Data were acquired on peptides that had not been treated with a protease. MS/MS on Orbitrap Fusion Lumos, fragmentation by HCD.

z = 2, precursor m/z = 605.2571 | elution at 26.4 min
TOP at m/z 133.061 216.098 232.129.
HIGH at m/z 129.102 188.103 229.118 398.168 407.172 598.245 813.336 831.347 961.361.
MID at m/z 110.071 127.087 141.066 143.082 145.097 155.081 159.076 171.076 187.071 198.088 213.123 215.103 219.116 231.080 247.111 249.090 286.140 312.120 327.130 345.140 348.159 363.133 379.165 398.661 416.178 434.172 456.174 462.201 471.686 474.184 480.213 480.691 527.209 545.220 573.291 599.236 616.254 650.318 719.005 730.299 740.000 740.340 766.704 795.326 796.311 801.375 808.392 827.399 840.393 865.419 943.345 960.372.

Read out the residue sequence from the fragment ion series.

The precursor ion (m/z 605.2571, charge 2+) has a neutral mass of 1208.500 Da.

The y ladder begins at 19.018 (water plus a proton) and is read from the C-terminus:
y1 133.061: +114.043 = N
y2 232.129: +99.068 = V
y3 379.165: +147.036 = M(+15.99)
y4 480.213: +101.048 = T
Intact peptide (MH+) less the final y ion: 729.29 = unidentified residues

The b ions, taken from the N-terminus, build up from a proton (1.007):
b2 216.098: +215.091 = possibly N + T, or Q + S (order not shown)
b3 345.140: +129.042 = E
b4 474.184: +129.044 = E
b5 545.220: +71.036 = A
b6 616.254: +71.034 = A
b7 730.299: +114.045 = N
b8 831.347: +101.048 = T
Final b -> MH+ less water: 360.15 = unidentified residues

Result: (215.091 Da)EEAANTM[Oxidation]VN, incomplete where a mass is shown.

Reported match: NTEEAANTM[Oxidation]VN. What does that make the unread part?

215.091 Da is NT, whose residues add up to 215.091.
Peptide mass: 1208.498 Da (calculated).

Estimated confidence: 0.99
Explained peaks: 133.06 (y1) | 143.08 (internal AA) | 188.10 (a2) | 198.09 (b2-H2O) | 215.10 (y2-NH3) | 216.10 (b2) | 219.12 (internal M[Oxidation]V-CO) | 231.08 (internal TM[Oxidation]-H2O) | 232.13 (y2) | 247.11 (internal M[Oxidation]V) | 249.09 (internal TM[Oxidation]) | 327.13 (b3-H2O) | 345.14 (b3) | 348.16 (internal TM[Oxidation]V) | 363.13 (internal NTM[Oxidation]) | 379.17 (y3) | 434.17 (internal ANTM[Oxidation]) | 456.17 (b4-H2O) | 462.20 (y4-H2O) | 474.18 (b4) | 480.21 (y4) | 527.21 (b5-H2O) | 545.22 (b5) | 598.25 (b6-H2O) | 599.24 (b6-NH3) | 616.25 (b6) | 730.30 (b7) | 801.38 (y8-CH4SO) | 813.34 (b8-H2O) | 831.35 (b8) | 960.37 (b9-H2O) | 961.36 (b9-NH3)